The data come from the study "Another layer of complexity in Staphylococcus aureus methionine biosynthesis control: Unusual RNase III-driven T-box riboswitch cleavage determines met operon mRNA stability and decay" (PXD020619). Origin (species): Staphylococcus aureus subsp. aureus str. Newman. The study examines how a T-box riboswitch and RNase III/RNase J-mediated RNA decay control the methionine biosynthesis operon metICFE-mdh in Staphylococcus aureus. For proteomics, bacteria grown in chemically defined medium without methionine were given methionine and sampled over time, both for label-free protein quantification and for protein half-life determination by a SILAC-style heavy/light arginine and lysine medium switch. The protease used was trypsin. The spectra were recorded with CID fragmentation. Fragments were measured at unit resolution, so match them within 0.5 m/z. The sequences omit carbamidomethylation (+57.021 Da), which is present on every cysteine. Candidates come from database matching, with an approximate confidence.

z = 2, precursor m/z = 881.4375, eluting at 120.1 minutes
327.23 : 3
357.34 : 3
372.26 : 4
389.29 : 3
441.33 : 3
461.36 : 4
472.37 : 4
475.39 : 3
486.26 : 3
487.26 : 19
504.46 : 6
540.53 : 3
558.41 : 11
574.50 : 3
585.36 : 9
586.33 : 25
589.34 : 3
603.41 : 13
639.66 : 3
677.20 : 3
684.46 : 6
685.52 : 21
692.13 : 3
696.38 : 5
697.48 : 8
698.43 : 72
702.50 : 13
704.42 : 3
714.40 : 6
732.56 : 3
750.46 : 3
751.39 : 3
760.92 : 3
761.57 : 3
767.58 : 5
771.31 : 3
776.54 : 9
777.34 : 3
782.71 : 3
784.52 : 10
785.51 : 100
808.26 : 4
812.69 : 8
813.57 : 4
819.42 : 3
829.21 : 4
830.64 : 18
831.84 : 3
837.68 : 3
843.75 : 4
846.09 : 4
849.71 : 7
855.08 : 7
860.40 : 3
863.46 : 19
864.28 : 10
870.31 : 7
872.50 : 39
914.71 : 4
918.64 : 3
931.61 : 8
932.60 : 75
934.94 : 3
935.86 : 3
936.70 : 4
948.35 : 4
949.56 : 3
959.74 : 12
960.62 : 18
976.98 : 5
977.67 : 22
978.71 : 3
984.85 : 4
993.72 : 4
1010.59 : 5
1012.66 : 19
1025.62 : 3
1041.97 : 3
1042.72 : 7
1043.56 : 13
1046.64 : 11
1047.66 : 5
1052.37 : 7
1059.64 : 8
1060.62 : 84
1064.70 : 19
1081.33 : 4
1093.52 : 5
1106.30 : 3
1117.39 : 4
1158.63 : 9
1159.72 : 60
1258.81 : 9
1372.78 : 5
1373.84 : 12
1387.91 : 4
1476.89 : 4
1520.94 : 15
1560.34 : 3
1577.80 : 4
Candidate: QLFDVVQFSPEDATR(+10)
Chance of being right: 99%
Modifications: a heavy SILAC label on R15
Molecular formula: C72[13C]6H118N16[15N]4O26
Theoretical neutral mass: 1760.8609 Da
Mass error: -0.2 ppm
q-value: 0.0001
Residues the ladder does not order: Q1-L2, P10-E11
Marked peaks:
357.34  y(3)
372.26  b(3)-NH3
389.29  b(3)
472.37  y(4)
487.26  b(4)-NH3
504.46  b(4)
585.36  b(5)-H2O
586.33  b(5)-NH3
603.41  b(5)
684.46  b(6)-H2O
685.52  b(6)-NH3
698.43  y(6)
702.50  b(6)
767.58  y(7)-H2O
785.51  y(7)
830.64  b(7)
872.50  parent-H2O²⁺
932.60  y(8)
959.74  b(8)-H2O
960.62  b(8)-NH3
977.67  b(8)
978.71  b(8) 13C
1042.72  y(9)-H2O
1043.56  y(9)-NH3
1046.64  b(9)-H2O
1060.62  y(9)
1064.70  b(9)
1159.72  y(10)
1258.81  y(11)
1373.84  y(12)
1476.89  b(13)
1520.94  y(13)
1577.80  b(14)